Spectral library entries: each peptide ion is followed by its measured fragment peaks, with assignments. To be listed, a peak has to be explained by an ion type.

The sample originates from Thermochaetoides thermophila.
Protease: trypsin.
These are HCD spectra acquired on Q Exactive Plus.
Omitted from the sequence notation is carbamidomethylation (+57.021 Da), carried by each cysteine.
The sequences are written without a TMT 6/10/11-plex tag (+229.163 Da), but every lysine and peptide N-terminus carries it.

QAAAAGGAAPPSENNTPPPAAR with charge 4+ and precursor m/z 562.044
608.35 : 100 (y6+)
756.42 : 62 (b7+)
571.34 : 62 (b4+)
674.34 : 43 (y13++)
827.46 : 39 (b8+)
511.30 : 33 (y5+)
898.50 : 31 (b9+)
500.30 : 28 (b3+)
642.38 : 21 (b5+)
665.83 : 18 (y13-NH3++)
304.68 : 16 (y6++)
414.25 : 15 (y4+)
639.27 : 12 (internal PPSENN)
429.27 : 12 (b2+)
665.33 : 12 (y13-H2O++)
699.40 : 11 (b6+)
1250.61 : 11 (y12+)
525.23 : 10 (internal PPSEN)
709.40 : 10 (y7+)
175.12 : 9 (y1+)
186.09 : 9 (internal AGG)
411.19 : 8 (internal PPSE)
591.33 : 8 (y6-NH3+)
358.23 : 7 (b1+)
256.15 : 7 (y5++)
1153.57 : 6 (y11+)
625.81 : 5 (y12++)
937.49 : 5 (y9+)
617.30 : 5 (y12-NH3++)
799.47 : 5 (a8+)
282.15 : 5 (internal PPS)
141.10 : 5 (internal AP-CO)
823.44 : 4 (y8+)
870.50 : 4 (a9+)
230.17 : 4 (cleaved tag)
169.10 : 4 (internal AP)
229.13 : 4 (y2-NH3+)
494.27 : 4 (y5-NH3+)
195.11 : 4 (internal PP)
616.80 : 4 (y12-H2O++)
428.18 : 3 (internal PSEN)
542.22 : 3 (internal PSENN)
185.09 : 3 (internal PS)
257.12 : 3 (internal AAGG)
296.12 : 3 (internal PSE-H2O)
1233.59 : 3 (y12-NH3+)
543.35 : 2 (a4+)
472.31 : 2 (a3+)
207.63 : 2 (y4++)
397.22 : 2 (y4-NH3+)
167.12 : 2 (internal PP-CO)
158.09 : 2 (y1-NH3+)
314.13 : 2 (internal PSE)
1136.55 : 2 (y11-NH3+)
1066.53 : 2 (y10+)
920.46 : 2 (y9-NH3+)
805.43 : 2 (y8-H2O+)
167.08 : 2 (internal PS-H2O)
229.09 : 2 (internal NN)
1135.55 : 2 (y11-H2O+)
1232.60 : 2 (y12-H2O+)
728.43 : 2 (a7+)
806.42 : 2 (y8-NH3+)
Confidence in the match: 0.99

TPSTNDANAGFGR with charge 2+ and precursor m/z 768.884
1206.55 : 100 (y12+)
230.17 : 77 (cleaved tag)
331.22 : 65 (b1+)
692.35 : 57 (y7+)
303.22 : 47 (a1+)
845.42 : 35 (b6+)
760.38 : 18 (prec-NH3++)
507.27 : 17 (y5+)
175.12 : 16 (y1+)
1109.49 : 11 (y11+)
1030.50 : 10 (b8+)
1189.53 : 9 (y12-NH3+)
759.88 : 9 (prec-H2O++)
158.09 : 8 (y1-NH3+)
921.42 : 8 (y9+)
916.45 : 8 (b7+)
604.28 : 8 (y6-NH3+)
436.23 : 8 (y4+)
515.21 : 7 (internal PSTND)
120.08 : 7 (imm. F)
1022.47 : 7 (y10+)
215.11 : 7 (y2-NH3+)
807.38 : 6 (y8+)
1101.53 : 6 (b9+)
621.31 : 6 (y6+)
515.30 : 5 (b3+)
1159.56 : 5 (b10+ M+1)
216.10 : 5 (internal TN)
1188.54 : 5 (y12-H2O+)
1158.56 : 4 (b10+)
185.09 : 4 (internal PS)
616.35 : 4 (b4+)
362.18 : 4 (y3-NH3+)
419.20 : 4 (y4-NH3+)
157.10 : 4 (internal PS-CO)
490.24 : 3 (y5-NH3+)
186.09 : 3 (internal AN)
Confidence in the match: 0.99

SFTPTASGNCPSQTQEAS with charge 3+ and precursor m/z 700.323
565.32 : 100 (b3+)
763.42 : 39 (b5+)
834.46 : 38 (b6+)
745.41 : 33 (b5-H2O+)
464.27 : 21 (b2+)
921.49 : 18 (b7+)
230.17 : 18 (cleaved tag)
1092.55 : 17 (b9+)
230.11 : 14 (internal QT)
133.04 : 12 (imm. C(cam))
313.15 : 12 (internal PSQ)
295.14 : 11 (internal PSQ-H2O)
177.09 : 11 (y2+)
106.05 : 11 (y1+)
978.52 : 10 (b8+)
671.30 : 10 (internal PSQTQE)
181.10 : 9 (internal TP-H2O)
212.10 : 8 (internal QT-H2O)
258.11 : 8 (internal QE)
1224.58 : 8 (a10+)
1252.58 : 7 (b10+)
359.16 : 7 (internal TQE)
185.09 : 7 (internal PS)
199.11 : 7 (internal TP)
547.31 : 7 (b3-H2O+)
101.07 : 7 (imm. Q)
537.32 : 7 (a3+)
317.20 : 7 (b1+)
806.46 : 6 (a6+)
414.20 : 6 (internal PSQT)
259.10 : 6 (internal SGN)
159.08 : 6 (y2-H2O+)
735.42 : 6 (a5+)
240.10 : 5 (internal QE-H2O)
155.08 : 5 (internal TA-H2O)
332.10 : 5 (internal GNC)
172.07 : 5 (internal GN)
816.45 : 5 (b6-H2O+)
1064.56 : 5 (a9+)
171.11 : 4 (internal TP-CO)
167.08 : 4 (internal PS-H2O)
102.05 : 4 (imm. E)
202.12 : 4 (internal QT-CO)
893.49 : 4 (a7+)
341.15 : 4 (internal TQE-H2O)
829.37 : 4 (y8-H2O+)
216.10 : 4 (internal SQ)
960.51 : 4 (b8-H2O+)
847.38 : 4 (y8+)
173.09 : 4 (internal TA)
419.13 : 4 (internal SGNC)
145.06 : 3 (internal SG)
329.15 : 3 (internal QEA)
Confidence in the match: 0.99